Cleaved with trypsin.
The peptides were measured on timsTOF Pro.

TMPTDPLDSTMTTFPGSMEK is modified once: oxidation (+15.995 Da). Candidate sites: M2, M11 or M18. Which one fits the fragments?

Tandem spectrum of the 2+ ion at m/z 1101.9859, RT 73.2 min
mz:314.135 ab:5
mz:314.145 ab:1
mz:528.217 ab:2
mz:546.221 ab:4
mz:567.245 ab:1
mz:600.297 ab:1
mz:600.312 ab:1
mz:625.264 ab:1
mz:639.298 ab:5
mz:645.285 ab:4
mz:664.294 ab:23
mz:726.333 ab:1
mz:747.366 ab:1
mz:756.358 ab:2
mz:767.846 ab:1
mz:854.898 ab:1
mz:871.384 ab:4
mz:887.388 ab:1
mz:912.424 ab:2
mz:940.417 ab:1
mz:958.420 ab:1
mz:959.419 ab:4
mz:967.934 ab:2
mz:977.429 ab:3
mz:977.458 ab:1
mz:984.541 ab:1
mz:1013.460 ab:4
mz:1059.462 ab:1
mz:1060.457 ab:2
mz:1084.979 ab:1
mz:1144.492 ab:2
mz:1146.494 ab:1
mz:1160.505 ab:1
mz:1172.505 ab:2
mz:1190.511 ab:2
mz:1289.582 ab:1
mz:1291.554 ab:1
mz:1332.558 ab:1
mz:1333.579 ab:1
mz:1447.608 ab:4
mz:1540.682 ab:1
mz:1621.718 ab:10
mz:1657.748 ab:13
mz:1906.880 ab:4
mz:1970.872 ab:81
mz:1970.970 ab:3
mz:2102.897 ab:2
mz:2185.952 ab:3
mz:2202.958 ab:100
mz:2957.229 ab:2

The ion evidence from y(6) at 664.294, y(8) at 912.424 and y(9) at 1013.460 matches a modified M18 and not a modification on M11. There is a fit between y(6) at 664.294, y(15) at 1657.748 and y(18) at 1970.872 and M18, and none between y(6) at 664.294, y(15) at 1657.748 and y(18) at 1970.872 and M2. M18 is the site: TMPTDPLDSTMTTFPGSM(ox)EK.

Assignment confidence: secure, 99%
Assignments: 314.14: int PTD; 528.22: b(5)-H2O; 546.22: b(5); 567.25: y(5); 600.30: y(6)-CH4SO; 625.26: b(6)-H2O; 639.30: int PTDPLD; 664.29: y(6); 747.37: y(7)-CH4SO; 756.36: b(7); 871.38: b(8); 912.42: y(8); 940.42: b(9)-H2O; 958.42: b(9); 977.43: y(18)-NH3++; 1013.46: y(9); 1059.46: b(10); 1060.46: b(10) M+1; 1144.49: y(10); 1172.51: b(11)-H2O; 1190.51: b(11); 1291.55: b(12); 1447.61: y(13); 1657.75: y(15); 1906.88: y(18)-CH4SO; 1970.87: y(18); 2202.96: precursor